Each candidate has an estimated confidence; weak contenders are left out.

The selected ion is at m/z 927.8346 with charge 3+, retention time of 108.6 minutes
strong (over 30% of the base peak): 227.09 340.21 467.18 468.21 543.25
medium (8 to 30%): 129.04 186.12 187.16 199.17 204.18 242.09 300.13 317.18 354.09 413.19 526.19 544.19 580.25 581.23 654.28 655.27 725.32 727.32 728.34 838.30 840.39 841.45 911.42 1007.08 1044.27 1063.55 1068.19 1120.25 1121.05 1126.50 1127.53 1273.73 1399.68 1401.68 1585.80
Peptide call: TDHILFIASGAFQIAKPSDLIPELQG 99%
Chemical formula: C128H201N31O38
Calculated mass: 2780.4749 Da
Mass error: +2.5 ppm
Share of listed intensity explained: 63%
Cleavages seen: 15 of 25
Precursor neutral mass: 2780.482 Da
Order not fixed by the main ion series: T1-H3, S9-A11, I14-A15, K16-D19, P22-E23, Q25-G26
What each peak is:
m/z 186.12: y2-H2O
m/z 204.18: y2
m/z 300.13: y3-NH3
m/z 317.18: y3
m/z 354.09: b3
m/z 467.18: b4
m/z 526.19: y5-NH3
m/z 543.25: y5
m/z 544.19: y5 M+1
m/z 580.25: b5
m/z 581.23: b5 M+1
m/z 727.32: b6
m/z 728.34: b6 M+1
m/z 840.39: b7
m/z 841.45: b7 M+1
m/z 911.42: b8
m/z 1007.08: b19++
m/z 1063.55: b20++
m/z 1120.25: b21++
m/z 1126.50: b11
m/z 1127.53: b11 M+1
m/z 1273.73: b12
m/z 1401.68: b13
m/z 1585.80: b15

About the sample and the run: Proteolytic enzyme: trypsin. Spectra were acquired by HCD fragmentation; the instrument was Orbitrap Fusion. Fragment m/z values are accurate only to about 0.5.